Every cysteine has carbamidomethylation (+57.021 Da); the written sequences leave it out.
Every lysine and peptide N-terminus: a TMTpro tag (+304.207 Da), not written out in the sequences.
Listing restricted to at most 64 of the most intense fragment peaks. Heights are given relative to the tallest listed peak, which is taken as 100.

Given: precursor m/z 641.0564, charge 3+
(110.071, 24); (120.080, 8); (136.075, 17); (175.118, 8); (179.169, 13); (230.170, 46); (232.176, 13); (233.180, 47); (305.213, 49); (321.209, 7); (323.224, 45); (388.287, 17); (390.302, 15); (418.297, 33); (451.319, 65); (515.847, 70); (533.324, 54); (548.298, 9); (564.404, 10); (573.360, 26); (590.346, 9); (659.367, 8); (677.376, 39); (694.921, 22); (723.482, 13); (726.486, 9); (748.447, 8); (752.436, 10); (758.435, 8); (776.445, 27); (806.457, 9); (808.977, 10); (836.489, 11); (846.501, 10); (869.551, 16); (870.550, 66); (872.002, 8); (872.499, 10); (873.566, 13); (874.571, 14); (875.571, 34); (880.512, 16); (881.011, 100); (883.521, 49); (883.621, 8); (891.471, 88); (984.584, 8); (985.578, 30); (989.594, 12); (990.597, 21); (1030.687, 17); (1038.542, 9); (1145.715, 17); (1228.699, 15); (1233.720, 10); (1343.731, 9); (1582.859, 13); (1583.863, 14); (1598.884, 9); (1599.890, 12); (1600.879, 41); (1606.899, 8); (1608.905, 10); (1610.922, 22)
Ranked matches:
* LDGSVDFKK - 99%
Formula: C69[13C]21H148N14[15N]6O24
Monoisotopic mass: 1920.1502 Da
Mass error: -1.5 ppm
Intensity explained: 40%
Source protein: Fibrinogen gamma chain (FGG, P02679)
Protein positions: 224-232
Order not fixed by the main ion series: none
Assigned peaks:
(110.071, 24) "?"; (120.080, 8) "immonium F"; (136.075, 17) "?"; (175.118, 8) "?"; (179.169, 13) "?"; (230.170, 46) "?"; (232.176, 13) "?"; (233.180, 47) "?"; (305.213, 49) "intact tag"; (321.209, 7) "?"; (323.224, 45) "?"; (388.287, 17) "?"; (390.302, 15) "a1"; (418.297, 33) "b1"; (451.319, 65) "y1"; (515.847, 70) "y3^2+"; (533.324, 54) "b2"; (548.298, 9) "?"; (564.404, 10) "?"; (573.360, 26) "y4^2+"; (590.346, 9) "b3"; (659.367, 8) "b4-H2O"; (677.376, 39) "b4"; (694.921, 22) "y7^2+"; (723.482, 13) "?"; (726.486, 9) "?"; (748.447, 8) "a5"; (752.436, 10) "y8^2+"; (758.435, 8) "b5-H2O"; (776.445, 27) "b5"; (806.457, 9) "?"; (808.977, 10) "?"; (836.489, 11) "?"; (846.501, 10) "?"; (869.551, 16) "?"; (870.550, 66) "?"; (872.002, 8) "?"; (872.499, 10) "?"; (873.566, 13) "?"; (874.571, 14) "?"; (875.571, 34) "?"; (880.512, 16) "?"; (881.011, 100) "?"; (883.521, 49) "?"; (883.621, 8) "y2"; (891.471, 88) "b6"; (984.584, 8) "?"; (985.578, 30) "?"; (989.594, 12) "?"; (990.597, 21) "?"; (1030.687, 17) "y3"; (1038.542, 9) "b7"; (1145.715, 17) "y4"; (1228.699, 15) "?"; (1233.720, 10) "?"; (1343.731, 9) "?"; (1582.859, 13) "?"; (1583.863, 14) "?"; (1598.884, 9) "?"; (1599.890, 12) "?"; (1600.879, 41) "?"; (1606.899, 8) "?"; (1608.905, 10) "?"; (1610.922, 22) "?"

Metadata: Origin (species): Homo sapiens. Proteins were cut into peptides with trypsin. Data were collected with HCD fragmentation on Orbitrap Exploris 480.